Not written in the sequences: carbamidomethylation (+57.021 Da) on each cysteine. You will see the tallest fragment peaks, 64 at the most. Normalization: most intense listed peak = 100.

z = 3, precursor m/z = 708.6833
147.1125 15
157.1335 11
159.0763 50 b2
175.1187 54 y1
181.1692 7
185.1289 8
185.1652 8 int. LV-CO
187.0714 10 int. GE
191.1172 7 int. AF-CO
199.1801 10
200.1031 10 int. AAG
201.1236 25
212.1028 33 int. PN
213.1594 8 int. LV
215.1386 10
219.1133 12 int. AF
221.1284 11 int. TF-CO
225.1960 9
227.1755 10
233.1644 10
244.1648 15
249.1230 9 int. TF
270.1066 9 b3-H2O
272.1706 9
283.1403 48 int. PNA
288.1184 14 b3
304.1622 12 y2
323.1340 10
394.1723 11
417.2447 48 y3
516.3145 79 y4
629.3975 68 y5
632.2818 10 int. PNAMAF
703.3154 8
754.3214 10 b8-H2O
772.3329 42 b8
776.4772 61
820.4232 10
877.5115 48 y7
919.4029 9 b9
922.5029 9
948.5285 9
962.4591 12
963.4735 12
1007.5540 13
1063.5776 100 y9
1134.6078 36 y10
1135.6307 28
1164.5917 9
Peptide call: SAEPNAMAFAAGETFLVLER
Reliability: 99%
Modified residues: none
Elemental formula: C94H146N24O30S
Precursor mass error: -3.6 ppm
Matched intensity: 69%
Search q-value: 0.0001
Protein: NCK-interacting protein with SH3 domain (Nckipsd, Q9ESJ4)
Residues: 10-29
Taxon: Mus musculus
Observed mass: 2123.028 Da
Order taken from the database: S1-A2, P4-A8, G12-E13, T14-F15

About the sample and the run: Sample organism: Mus musculus. Sample conditions: material: whole brain lysate immunoprecipitate; treatment: anti-Gαo IP, GTPγS; dose: 100 µM nucleotide; extract: gel plug in-gel tryptic digest. Digestion of the proteins employed trypsin. Data acquired on Q Exactive Plus.